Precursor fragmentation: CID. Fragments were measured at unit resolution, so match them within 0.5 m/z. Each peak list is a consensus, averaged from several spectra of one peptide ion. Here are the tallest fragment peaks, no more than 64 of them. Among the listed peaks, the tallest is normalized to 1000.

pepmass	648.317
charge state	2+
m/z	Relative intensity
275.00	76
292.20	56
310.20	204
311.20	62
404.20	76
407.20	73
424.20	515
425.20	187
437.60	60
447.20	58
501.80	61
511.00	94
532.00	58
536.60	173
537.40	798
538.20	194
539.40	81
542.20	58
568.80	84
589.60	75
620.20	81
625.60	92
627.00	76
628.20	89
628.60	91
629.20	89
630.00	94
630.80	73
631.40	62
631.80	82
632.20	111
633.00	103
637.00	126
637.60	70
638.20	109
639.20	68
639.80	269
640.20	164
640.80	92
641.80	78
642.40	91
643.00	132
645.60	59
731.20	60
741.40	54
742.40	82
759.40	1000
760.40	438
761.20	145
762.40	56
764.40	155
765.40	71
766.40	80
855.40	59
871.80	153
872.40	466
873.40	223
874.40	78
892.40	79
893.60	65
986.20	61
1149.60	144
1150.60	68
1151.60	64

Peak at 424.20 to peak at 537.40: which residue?
The observed gap, 113.20, agrees with the residue mass of leucine or isoleucine (L/I), 113.08.

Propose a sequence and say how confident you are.
Q[Gln->pyro-Glu]YEQNIINYK
Posterior probability: 99%
Runners-up: none

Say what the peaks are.
b2 at 275.00 | y2-H2O at 292.20 | y2 at 310.20 | b3 at 404.20 | y3-NH3 at 407.20 | y3 at 424.20 | y3 M+1 at 425.20 | y4 at 537.40 | b5-H2O at 628.20 | b5-NH3 at 629.20 | b6-H2O at 741.40 | b6-NH3 at 742.40 | b6 at 759.40 | b6 M+1 at 760.40 | y6 at 764.40 | y6 M+1 at 765.40 | b7-NH3 at 855.40 | b7 at 872.40 | b7 M+1 at 873.40 | b9 at 1149.60 | b9 M+1 at 1150.60

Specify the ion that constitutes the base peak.
The peak at m/z 759.40 is assigned to b6, which represents the first 6 residues (QYEQNI), charge 1+.

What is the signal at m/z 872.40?
m/z 872.40, ion b7, the first 7 residues (QYEQNII), charge 1+.

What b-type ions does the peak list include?
b2, b3, b6, b7 and b9.

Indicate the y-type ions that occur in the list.
y2, y3, y4 and y6.